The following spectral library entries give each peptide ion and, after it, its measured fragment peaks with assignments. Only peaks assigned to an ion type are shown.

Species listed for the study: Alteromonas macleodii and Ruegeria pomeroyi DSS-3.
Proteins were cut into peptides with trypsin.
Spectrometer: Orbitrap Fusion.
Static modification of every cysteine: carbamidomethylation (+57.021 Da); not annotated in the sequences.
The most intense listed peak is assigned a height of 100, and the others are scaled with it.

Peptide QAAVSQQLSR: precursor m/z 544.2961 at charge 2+
158.092	2	y1-NH3
171.113	2	int. AV
172.108	15	a2
175.119	11	y1
182.092	23	b2-H2O
183.076	6	b2-NH3
187.108	3	int. VS
200.103	16	b2
216.098	5	int. SQ
242.150	2	int. QL
243.145	1	a3
245.124	3	y2-NH3
253.129	17	b3-H2O
254.112	9	b3-NH3
258.145	2	int. AVS
262.151	12	y2
271.140	15	b3
307.175	2	y5-H2O²⁺
344.156	5	int. SQQ
351.183	2	y6-NH3²⁺
352.198	8	b4-H2O
353.179	5	b4-NH3
358.209	2	y3-NH3
359.695	1	y6²⁺
370.208	2	b4
375.234	10	y3
439.231	2	b5-H2O
440.214	4	b5-NH3
457.241	2	b5
485.284	2	y4-H2O
486.268	3	y4-NH3
503.293	17	y4
535.290	52	p-H2O²⁺
613.339	2	y5-H2O
614.328	4	y5-NH3
631.351	17	y5
695.347	2	b7-H2O
700.374	3	y6-H2O
701.359	7	y6-NH3
718.383	100	y6
799.444	1	y7-H2O
817.451	30	y7
870.478	2	y8-H2O
871.468	2	y8-NH3
888.489	56	y8
959.524	10	y9
Conf.: 99%

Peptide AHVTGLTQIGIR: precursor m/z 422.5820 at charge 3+
158.092	20	y1-NH3
175.119	63	y1
181.109	8	a2
209.103	59	b2
288.202	13	y2
308.171	27	b3
328.196	11	y3-NH3
345.224	100	y3
448.231	16	b5-H2O
458.308	75	y4
466.243	37	b5
551.330	14	a6
569.340	33	y5-NH3
579.325	29	b6
586.367	26	y5
662.359	13	b7-H2O
687.417	7	y6
Conf.: 99%

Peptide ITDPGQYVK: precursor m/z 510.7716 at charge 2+
187.144	31	a2
197.128	9	b2-H2O
215.139	15	b2
246.181	3	y2
283.140	23	int. PGQ
312.155	7	b3-H2O
346.192	14	y6²⁺
349.150	4	int. GQY
398.166	5	int. DPGQ
409.245	11	y3
446.203	19	int. PGQY
594.325	9	y5
691.376	100	y6
806.399	17	y7
907.449	13	y8
Conf.: 99%